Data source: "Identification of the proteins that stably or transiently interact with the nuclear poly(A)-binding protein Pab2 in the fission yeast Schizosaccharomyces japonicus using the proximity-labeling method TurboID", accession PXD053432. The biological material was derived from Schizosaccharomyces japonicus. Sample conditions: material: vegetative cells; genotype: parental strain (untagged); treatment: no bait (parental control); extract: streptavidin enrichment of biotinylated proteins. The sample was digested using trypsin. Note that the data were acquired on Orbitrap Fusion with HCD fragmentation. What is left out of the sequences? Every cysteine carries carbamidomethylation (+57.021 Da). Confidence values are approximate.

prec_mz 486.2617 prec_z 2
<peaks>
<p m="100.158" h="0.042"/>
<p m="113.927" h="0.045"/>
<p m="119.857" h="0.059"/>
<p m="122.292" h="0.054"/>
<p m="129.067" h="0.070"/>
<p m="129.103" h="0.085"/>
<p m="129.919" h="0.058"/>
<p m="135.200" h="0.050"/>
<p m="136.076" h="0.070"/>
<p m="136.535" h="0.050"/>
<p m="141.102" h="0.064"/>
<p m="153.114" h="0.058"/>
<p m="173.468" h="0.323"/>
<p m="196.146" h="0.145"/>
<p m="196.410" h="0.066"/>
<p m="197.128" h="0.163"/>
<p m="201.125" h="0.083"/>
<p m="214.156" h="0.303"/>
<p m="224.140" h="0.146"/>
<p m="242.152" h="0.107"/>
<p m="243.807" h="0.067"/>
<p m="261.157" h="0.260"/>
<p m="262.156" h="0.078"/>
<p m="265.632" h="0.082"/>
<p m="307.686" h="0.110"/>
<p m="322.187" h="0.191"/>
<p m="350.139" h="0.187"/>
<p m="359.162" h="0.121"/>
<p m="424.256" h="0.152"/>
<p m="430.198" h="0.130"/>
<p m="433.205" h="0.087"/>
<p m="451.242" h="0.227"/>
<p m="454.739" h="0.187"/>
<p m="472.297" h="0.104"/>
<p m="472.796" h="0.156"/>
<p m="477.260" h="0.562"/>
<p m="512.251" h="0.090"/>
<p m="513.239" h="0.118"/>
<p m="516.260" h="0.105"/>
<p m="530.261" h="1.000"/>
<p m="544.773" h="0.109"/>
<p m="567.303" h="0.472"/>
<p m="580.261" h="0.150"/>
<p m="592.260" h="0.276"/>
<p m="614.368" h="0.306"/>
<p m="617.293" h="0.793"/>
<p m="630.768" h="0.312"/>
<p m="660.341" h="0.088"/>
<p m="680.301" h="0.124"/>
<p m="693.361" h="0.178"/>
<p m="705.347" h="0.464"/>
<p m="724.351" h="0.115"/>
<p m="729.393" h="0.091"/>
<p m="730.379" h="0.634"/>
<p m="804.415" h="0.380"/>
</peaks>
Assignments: 261.157 = y2, 433.205 = y4, 530.261 = y5, 265.632 = y5^2+, 617.293 = y6, 730.379 = y7, 242.152 = b2, 129.103 = y1-H2O, 359.162 = y3-NH3, 512.251 = y5-H2O, 513.239 = y5-NH3, 224.140 = b2-H2O, 424.256 = b4-H2O, 693.361 = b7-H2O, 214.156 = a2, 477.260 = precursor-H2O^2+, 201.125 = int IS
Putative peptide: QIISPGDNK, very high
Modifications: none; Error: +0.5 ppm; Share of listed intensity explained: 46%; Cleavages seen: 5 of 8; Species: Schizosaccharomyces japonicus; Observed mass: 970.509 Da